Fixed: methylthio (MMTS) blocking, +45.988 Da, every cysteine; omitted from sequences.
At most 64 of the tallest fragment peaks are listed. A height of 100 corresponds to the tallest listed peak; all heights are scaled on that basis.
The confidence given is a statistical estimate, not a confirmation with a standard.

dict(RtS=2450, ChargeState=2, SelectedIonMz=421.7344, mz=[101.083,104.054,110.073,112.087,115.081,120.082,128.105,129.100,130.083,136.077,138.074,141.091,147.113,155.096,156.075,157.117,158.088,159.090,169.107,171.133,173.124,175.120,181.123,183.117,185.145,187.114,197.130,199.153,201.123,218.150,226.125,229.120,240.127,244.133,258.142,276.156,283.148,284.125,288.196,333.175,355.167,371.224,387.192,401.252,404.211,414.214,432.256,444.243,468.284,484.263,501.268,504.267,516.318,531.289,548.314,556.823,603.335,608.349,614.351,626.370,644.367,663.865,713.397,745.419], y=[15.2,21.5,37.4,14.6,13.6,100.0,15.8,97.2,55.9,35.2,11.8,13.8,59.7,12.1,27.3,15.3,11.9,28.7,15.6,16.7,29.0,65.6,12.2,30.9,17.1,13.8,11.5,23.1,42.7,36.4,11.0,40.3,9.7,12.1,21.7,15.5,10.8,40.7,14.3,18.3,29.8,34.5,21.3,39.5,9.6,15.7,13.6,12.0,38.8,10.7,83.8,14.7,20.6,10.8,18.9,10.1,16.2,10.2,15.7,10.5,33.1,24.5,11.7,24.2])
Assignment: LDIPADAK
Est. probability: 0.99
Chemical formula: C37H63N9O13
Calculated mass: 841.4545 Da
Precursor mass error: -0.3 ppm
Intensity explained: 23%
Backbone bonds with an ion: 6 of 7
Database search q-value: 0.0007
Taxon: Solanum tuberosum
Precursor neutral mass: 841.454 Da
Labelled peaks: 147.113 is y1+, 201.123 is a2+, 218.150 is y2+, 229.120 is b2+, 284.125 is PAD internal, 333.175 is y3+, 387.192 is y4-NH3+, 404.211 is y4+, 501.268 is y5+, 614.351 is y6+

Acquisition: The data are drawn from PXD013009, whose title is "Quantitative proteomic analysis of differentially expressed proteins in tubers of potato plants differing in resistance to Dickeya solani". The sample material stems from Solanum tuberosum. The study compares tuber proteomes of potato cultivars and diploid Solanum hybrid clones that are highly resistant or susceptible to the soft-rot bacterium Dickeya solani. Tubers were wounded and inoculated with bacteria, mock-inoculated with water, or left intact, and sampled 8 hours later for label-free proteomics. The sample was digested using trypsin. Mass spectrometer: Q Exactive.